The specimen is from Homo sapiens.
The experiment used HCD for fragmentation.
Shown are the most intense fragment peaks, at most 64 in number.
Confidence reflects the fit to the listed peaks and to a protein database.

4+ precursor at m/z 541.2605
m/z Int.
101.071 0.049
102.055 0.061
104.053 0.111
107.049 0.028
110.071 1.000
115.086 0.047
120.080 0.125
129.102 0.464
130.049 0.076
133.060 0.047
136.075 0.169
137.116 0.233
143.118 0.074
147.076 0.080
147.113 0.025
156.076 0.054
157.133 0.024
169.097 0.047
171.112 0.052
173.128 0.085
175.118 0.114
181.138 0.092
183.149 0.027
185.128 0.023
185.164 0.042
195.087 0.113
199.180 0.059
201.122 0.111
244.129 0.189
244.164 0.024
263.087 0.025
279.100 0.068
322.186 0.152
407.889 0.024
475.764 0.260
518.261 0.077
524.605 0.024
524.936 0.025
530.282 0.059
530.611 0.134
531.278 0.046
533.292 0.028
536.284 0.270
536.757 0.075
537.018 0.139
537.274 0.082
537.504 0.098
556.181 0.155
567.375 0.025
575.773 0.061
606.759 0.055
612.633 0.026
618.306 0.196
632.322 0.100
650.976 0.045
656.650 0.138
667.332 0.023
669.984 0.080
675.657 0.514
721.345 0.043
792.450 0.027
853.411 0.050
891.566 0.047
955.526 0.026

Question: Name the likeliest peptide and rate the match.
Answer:
1) HGDMDQKERDVIMREFR, probability 0.99

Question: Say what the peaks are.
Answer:
m/z 101.071: immonium Q
m/z 102.055: immonium E
m/z 104.053: immonium M
m/z 110.071: immonium H
m/z 120.080: immonium F
m/z 175.118: y1+
m/z 195.087: b2+
m/z 322.186: y2+
m/z 407.889: y9+++
m/z 475.764: y7++
m/z 536.284: y12+++
m/z 536.757: precursor-H2O++++
m/z 556.181: b5+
m/z 606.759: b10++
m/z 618.306: y14+++
m/z 656.650: y15+++
m/z 667.332: y10-NH3++
m/z 675.657: y16+++
m/z 721.345: y5-NH3+

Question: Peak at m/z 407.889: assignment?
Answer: The peak at m/z 407.889 is the ion y9+++, which here means the last 9 residues (RDVIMREFR), charge 3+.

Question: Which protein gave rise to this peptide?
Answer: Eukaryotic initiation factor 4A-I (EIF4A1, P60842), residues 303 to 319; number of other genes with the same peptide: 1.

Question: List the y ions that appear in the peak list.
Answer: y1, y2, y7, y9, y12, y14, y15 and y16.

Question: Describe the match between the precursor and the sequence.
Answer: Error in ppm: -1.3 (calculated m/z 541.2612).